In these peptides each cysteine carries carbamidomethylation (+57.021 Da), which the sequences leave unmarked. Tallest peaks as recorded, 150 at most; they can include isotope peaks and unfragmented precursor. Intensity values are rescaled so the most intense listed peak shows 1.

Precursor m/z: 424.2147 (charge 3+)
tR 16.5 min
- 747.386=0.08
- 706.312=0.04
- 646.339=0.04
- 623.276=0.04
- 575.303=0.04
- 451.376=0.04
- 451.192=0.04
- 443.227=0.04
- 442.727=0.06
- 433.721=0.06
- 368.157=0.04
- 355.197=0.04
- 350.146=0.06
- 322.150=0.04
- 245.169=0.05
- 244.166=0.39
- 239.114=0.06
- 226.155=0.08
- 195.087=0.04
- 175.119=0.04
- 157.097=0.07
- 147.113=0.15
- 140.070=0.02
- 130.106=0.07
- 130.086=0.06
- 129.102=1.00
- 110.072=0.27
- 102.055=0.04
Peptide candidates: {"GVETHTATTEPK": "99%"}
PTMs: none
Theoretical neutral mass: 1269.6201 Da
Share of listed intensity explained: 90%
Bond coverage: 7 of 11
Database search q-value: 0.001
Specificity: one end was not made by the enzyme
Residues the ladder does not order: G1-V2, E3-T4, T8-E10
Ion assignments: 102.055 = immonium E; 110.072 = immonium H; 129.102 = a_2; 130.086 = y_1-NH3; 130.106 = a_2 isotope; 147.113 = y_1; 157.097 = b_2; 226.155 = y_2-H2O; 239.114 = internal-TH; 244.166 = y_2; 245.169 = y_2 isotope; 350.146 = internal-ETH-H2O; 355.197 = y_3-H2O; 368.157 = internal-ETH; 433.721 = y_8-H2O++; 442.727 = y_8++; 443.227 = y_8++ isotope; 575.303 = y_5; 646.339 = y_6; 747.386 = y_7

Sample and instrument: The sample was prepared from Equus caballus. The sample: material: synovial fluid; extract: native (no depletion). Digestion enzyme: trypsin. The peptides were measured on Q Exactive.